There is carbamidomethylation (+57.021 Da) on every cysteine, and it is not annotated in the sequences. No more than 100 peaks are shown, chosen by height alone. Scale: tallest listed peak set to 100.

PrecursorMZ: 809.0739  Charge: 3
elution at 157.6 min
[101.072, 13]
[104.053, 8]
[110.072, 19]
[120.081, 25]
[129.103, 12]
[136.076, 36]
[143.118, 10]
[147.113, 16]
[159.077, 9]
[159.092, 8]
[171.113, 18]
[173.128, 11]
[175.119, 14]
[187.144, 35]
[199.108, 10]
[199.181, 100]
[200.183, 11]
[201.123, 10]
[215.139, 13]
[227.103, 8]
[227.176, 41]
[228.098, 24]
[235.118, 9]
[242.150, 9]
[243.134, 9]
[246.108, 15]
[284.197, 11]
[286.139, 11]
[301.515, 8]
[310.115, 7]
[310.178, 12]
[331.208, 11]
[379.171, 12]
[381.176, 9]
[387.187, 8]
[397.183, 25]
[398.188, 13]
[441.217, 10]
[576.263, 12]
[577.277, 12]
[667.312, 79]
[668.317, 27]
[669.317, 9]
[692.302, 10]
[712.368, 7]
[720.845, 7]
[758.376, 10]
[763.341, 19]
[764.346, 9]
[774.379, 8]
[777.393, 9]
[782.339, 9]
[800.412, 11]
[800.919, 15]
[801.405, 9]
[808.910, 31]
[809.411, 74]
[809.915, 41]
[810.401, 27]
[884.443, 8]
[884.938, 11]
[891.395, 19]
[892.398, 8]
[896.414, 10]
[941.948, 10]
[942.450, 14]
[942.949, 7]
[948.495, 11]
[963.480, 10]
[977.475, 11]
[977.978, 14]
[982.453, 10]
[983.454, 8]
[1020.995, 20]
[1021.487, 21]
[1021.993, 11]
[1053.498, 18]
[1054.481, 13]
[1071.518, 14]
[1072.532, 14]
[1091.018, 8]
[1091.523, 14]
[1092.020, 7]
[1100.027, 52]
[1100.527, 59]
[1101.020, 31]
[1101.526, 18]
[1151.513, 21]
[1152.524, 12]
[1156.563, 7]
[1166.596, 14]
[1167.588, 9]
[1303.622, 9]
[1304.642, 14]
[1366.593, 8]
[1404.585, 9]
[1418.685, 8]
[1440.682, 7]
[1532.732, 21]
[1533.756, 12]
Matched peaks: 147.11 y(1)+ +K, 310.18 y(2)+ +Y, 441.22 y(3)+ +M, 667.31 y(5)+ +PE, 782.34 y(6)+ +D, 982.45 y(8)+ +SL, 1053.50 y(9)+ +A, 1166.60 y(10)+ +L, 1303.62 y(11)+ +H, 1440.68 y(12)+ +H, 720.85 y(12)++, 777.39 y(13)++ +I, 884.44 y(15)++ +VD, 941.95 y(16)++ +D, 977.48 y(17)++ +A, 1021.00 y(18)++ +S, 1071.52 y(19)++ +T, 1100.03 y(20)++ +G, 1156.56 y(21)++ +L, 227.18 b(2)+ +LL, 284.20 b(3)+ +G, 129.10 y(1)-H2O+, 1091.02 y(20)-H2O++, 1091.52 y(20)-NH3++, 199.18 a(2)+, 143.12 internal LG-CO, 159.08 internal GT, 171.11 internal LG, 173.13 internal SL-CO, 199.11 internal PE-CO, 201.12 internal SL, 227.10 internal PE, 228.10 internal GTS-H2O, 246.11 internal GTS, 286.14 internal ADV, 387.19 internal ASLD, 104.05 M immonium, 110.07 H immonium, 136.08 Y immonium, 200.18 a(2)+ isotope, 668.32 y(5)+ isotope, 669.32 y(5)+ 2nd isotope, 884.94 y(15)++ isotope, 942.45 y(16)++ isotope, 942.95 y(16)++ 2nd isotope, 977.98 y(17)++ isotope, 983.45 y(8)+ isotope, 1092.02 y(20)-NH3++ isotope, 1100.53 y(20)++ isotope, 1101.02 y(20)++ 2nd isotope, 1101.53 y(20)++ 3rd isotope
Candidate: LLGTSADVDIHHLASLDPEMYK
Estimated probability: 99%
PTMs: none
Monoisotopic mass: 2424.1995 Da
Error: +0.1 ppm
Precursor neutral mass: 2424.200 Da
Order not fixed by the main ion series: V8-D9, S15-L16, P18-E19

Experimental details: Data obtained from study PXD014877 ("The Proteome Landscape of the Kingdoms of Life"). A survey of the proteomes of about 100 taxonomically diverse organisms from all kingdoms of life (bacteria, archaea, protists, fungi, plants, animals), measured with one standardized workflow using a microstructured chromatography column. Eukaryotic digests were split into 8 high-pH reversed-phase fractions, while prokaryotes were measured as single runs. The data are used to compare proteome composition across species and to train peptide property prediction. Experimental condition: organism: Gallus gallus; fraction: high-pH fraction 7. Digestion enzyme: trypsin. Acquired on Q Exactive with HCD.